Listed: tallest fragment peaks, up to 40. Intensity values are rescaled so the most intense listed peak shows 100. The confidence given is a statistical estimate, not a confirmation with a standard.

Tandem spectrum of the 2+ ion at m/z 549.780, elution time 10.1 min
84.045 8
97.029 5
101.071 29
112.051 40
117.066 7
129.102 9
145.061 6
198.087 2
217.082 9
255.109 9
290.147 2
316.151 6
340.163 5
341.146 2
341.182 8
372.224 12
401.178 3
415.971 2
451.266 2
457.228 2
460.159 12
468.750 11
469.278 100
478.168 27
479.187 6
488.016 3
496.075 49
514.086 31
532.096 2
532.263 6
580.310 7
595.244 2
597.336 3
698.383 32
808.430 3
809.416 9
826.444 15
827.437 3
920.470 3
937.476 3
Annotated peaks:
y3 372.224
y4 469.278
y5 597.336
y6 698.383
y7 826.444
b2 145.061
b4 401.178
y1-18 129.102
y4-18 451.266
y5-17 580.310
y6-17(2+) 341.182
y7-18 808.430
y7-17 809.416
y8-17 937.476
y8-18(2+) 468.750
b3-18 255.109
a2 117.066
immonium Q-17 84.045
immonium Q 101.071
ID: GSQQTQPPQK (prob. 99%)
Mods: none
Intensity explained: 55%
Backbone bonds with an ion: 6 of 9
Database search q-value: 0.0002
Protein match: Poly(A) polymerase alpha (PAPOLA, P51003)
Species: Homo sapiens

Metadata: The sample analysed here came from Homo sapiens. Experimental condition: material: ovarian tumor tissue; clinical group: high-grade serous ovarian carcinoma; extract: MHC class I immunoprecipitated peptides (W6/32). No protease was added before measurement. Spectra were acquired on Q Exactive HF.